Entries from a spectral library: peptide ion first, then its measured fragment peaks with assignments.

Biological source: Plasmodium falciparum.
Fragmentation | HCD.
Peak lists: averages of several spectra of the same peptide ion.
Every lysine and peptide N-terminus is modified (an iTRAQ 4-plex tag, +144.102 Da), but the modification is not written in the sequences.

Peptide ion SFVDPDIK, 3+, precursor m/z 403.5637
Mz 102.056 Int 3; Mz 110.072 Int 2; Mz 129.103 Int 3; Mz 136.076 Int 13;
Mz 145.109 Int 16 cleaved tag; Mz 145.114 Int 3; Mz 169.135 Int 3; Mz 175.120 Int 3;
Mz 185.093 Int 8 DP-CO internal; Mz 201.125 Int 3; Mz 204.147 Int 6 a1; Mz 211.109 Int 3;
Mz 213.088 Int 15 DP internal; Mz 214.131 Int 2; Mz 225.647 Int 2; Mz 228.137 Int 4;
Mz 228.184 Int 4; Mz 232.142 Int 22 b1; Mz 246.195 Int 7; Mz 260.138 Int 3;
Mz 289.213 Int 4; Mz 291.217 Int 100 y1; Mz 301.201 Int 6; Mz 308.695 Int 5 y4 2+;
Mz 351.217 Int 7 a2; Mz 361.203 Int 2 b2-H2O; Mz 378.252 Int 3; Mz 379.212 Int 29 b2;
Mz 388.234 Int 4; Mz 420.260 Int 2; Mz 450.286 Int 9 a3; Mz 478.281 Int 15 b3;
Mz 501.319 Int 5 y3-H2O; Mz 519.330 Int 15 y3; Mz 529.315 Int 3; Mz 560.255 Int 5;
Mz 561.305 Int 2; Mz 593.309 Int 32 b4; Mz 598.373 Int 2 y4-H2O; Mz 616.383 Int 3 y4
Estimated confidence: confident, 99%

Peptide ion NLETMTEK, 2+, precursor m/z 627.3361
Mz 110.071 Int 11; Mz 136.076 Int 10; Mz 145.109 Int 26 cleaved tag; Mz 163.119 Int 11;
Mz 259.152 Int 12 b1; Mz 291.215 Int 100 y1; Mz 362.253 Int 12; Mz 378.246 Int 21;
Mz 402.246 Int 13 y2-H2O; Mz 405.243 Int 13; Mz 405.256 Int 13; Mz 420.257 Int 15 y2;
Mz 449.285 Int 10; Mz 468.293 Int 25; Mz 501.279 Int 28 b3; Mz 507.314 Int 11;
Mz 514.297 Int 8; Mz 521.305 Int 27 y3; Mz 532.321 Int 22; Mz 534.297 Int 12;
Mz 536.336 Int 11; Mz 555.795 Int 9; Mz 555.844 Int 21; Mz 571.360 Int 15;
Mz 571.854 Int 9; Mz 584.309 Int 13; Mz 588.347 Int 13; Mz 591.359 Int 28;
Mz 602.325 Int 10 b4; Mz 605.342 Int 37; Mz 605.875 Int 8; Mz 606.880 Int 94;
Mz 618.331 Int 45 p-H2O 2+; Mz 619.871 Int 21; Mz 647.394 Int 10; Mz 652.345 Int 21 y4;
Mz 753.392 Int 25 y5; Mz 882.435 Int 12 y6; Mz 995.521 Int 10 y7; Mz 1109.562 Int 12
Estimated confidence: confident, 99%

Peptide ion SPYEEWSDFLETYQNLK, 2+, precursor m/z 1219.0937
Mz 136.076 Int 26 imm(Y); Mz 145.109 Int 52 cleaved tag; Mz 159.092 Int 9 imm(W); Mz 204.146 Int 37 a1;
Mz 228.183 Int 10; Mz 232.141 Int 64 b1; Mz 233.129 Int 31 PY-CO internal; Mz 261.124 Int 30 PY internal;
Mz 291.215 Int 100 y1; Mz 293.113 Int 7 YE internal; Mz 390.166 Int 40 PYE internal; Mz 404.300 Int 54 y2;
Mz 422.156 Int 9 YEE internal; Mz 464.263 Int 19 a3; Mz 492.258 Int 34 b3; Mz 501.315 Int 10 y3-NH3;
Mz 518.342 Int 53 y3; Mz 519.210 Int 36 PYEE internal; Mz 593.305 Int 12 a4; Mz 621.301 Int 52 b4;
Mz 628.390 Int 10 y4-H2O; Mz 629.374 Int 26 y4-NH3; Mz 646.401 Int 29 y4; Mz 677.295 Int 9;
Mz 722.347 Int 10 a5; Mz 750.344 Int 77 b5; Mz 809.465 Int 34 y5; Mz 907.346 Int 8;
Mz 908.431 Int 11 a6; Mz 910.513 Int 39 y6; Mz 936.422 Int 17 b6; Mz 1022.534 Int 7 y7-NH3;
Mz 1023.448 Int 8 b7; Mz 1039.554 Int 26 y7; Mz 1138.480 Int 33 b8; Mz 1152.637 Int 16 y8;
Mz 1285.551 Int 14 b9; Mz 1299.707 Int 20 y9; Mz 1414.730 Int 7 y10; Mz 1501.765 Int 15 y11
Estimated confidence: confident, 99%